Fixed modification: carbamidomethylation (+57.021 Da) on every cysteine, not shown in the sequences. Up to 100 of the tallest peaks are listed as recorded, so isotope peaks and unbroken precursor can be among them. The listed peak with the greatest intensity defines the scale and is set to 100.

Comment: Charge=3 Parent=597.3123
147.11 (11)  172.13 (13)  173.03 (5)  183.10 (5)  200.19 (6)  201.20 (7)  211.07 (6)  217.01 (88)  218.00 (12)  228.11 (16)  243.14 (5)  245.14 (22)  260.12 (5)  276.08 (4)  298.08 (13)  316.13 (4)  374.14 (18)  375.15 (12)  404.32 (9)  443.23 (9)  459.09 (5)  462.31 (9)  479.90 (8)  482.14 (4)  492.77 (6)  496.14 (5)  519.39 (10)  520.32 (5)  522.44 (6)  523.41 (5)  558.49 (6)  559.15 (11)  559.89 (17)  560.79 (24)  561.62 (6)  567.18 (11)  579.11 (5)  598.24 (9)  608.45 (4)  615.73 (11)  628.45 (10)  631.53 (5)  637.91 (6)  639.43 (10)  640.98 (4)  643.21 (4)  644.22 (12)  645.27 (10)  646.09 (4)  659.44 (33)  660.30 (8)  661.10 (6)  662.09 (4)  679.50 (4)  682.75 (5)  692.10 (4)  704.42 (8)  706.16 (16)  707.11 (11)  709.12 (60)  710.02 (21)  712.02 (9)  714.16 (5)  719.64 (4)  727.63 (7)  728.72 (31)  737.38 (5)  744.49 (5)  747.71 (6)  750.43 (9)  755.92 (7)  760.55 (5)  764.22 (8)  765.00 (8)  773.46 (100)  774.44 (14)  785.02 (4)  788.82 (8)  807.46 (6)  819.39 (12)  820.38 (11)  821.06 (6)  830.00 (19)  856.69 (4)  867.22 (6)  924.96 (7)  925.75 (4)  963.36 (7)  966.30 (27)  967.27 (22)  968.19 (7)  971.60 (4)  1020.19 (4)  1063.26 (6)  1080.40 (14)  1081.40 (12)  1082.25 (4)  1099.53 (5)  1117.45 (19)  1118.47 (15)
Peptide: MIEVSIPVRMDDGSLK, 99%
PTMs: none
Formula: C76H132N20O25S2
Theoretical neutral mass: 1788.9114 Da
Share of listed intensity explained: 38%
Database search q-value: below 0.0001
Source protein: Glutamate dehydrogenase (gluD, D6GU59)
Measured neutral mass: 1788.915 Da
Residues whose order the peaks leave open: P7-D11, G13-L15
Annotated peaks: y14^2 = 773.46, a2 = 217.01, y13^2 = 709.12, y12^2 = 659.44, b2 = 245.14, y15^2 = 830.00, y10 = 1117.45, b3 = 374.14, y10 M+1 = 1118.47, y11^2 = 615.73, y1 = 147.11, y10^2 = 559.15, y5 = 519.39, y4 = 404.32, y2-17 = 243.14, y5 M+1 = 520.32

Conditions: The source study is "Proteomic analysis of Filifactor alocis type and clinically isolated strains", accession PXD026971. Sample species: Filifactor alocis. The sample: material: cells; medium: fastidious anaerobe agar; time: 3 days; extract: tryptic digest (PreOmics iST). The peptides come from proteins digested with trypsin. Instrument and fragmentation method: Orbitrap Fusion, HCD. Fragment m/z values are accurate only to about 0.5.